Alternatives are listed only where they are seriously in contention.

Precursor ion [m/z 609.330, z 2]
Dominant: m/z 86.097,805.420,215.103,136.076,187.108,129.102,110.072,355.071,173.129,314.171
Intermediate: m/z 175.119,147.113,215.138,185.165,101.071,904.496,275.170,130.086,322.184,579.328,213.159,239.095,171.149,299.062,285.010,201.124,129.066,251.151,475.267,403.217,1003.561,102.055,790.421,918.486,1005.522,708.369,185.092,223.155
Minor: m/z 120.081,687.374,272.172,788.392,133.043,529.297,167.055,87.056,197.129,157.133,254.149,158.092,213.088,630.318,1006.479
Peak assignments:
y1 +R	175.12
y2 +F	322.18
y4 +KE	579.33
y5 +E	708.37
y6 +P	805.42
y6^2	403.22
y7 +V	904.50
y8 +V	1003.56
b2 +DV	215.10
b3 +V	314.17
y1-17	158.09
y6-17	788.39
a2	187.11
imm E	102.06
imm F	120.08
Peptide call: DVVVPEKEFR (confidence 0.99)
Formula: C55H88N14O17

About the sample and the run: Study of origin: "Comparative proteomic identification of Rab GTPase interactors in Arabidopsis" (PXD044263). Sample species: Arabidopsis thaliana. The sample: strain: Col-0; material: roots; treatment: naphthyl acetic acid; dose: 5 µM; time: 3 days after treatment (17 days growth); medium: 0.3x Murashige and Skoog, 1% sucrose, liquid; extract: anti-GFP co-immunoprecipitation of crosslinked microsomes. Proteins were proteolysed with trypsin. For these measurements the instrument was Q Exactive.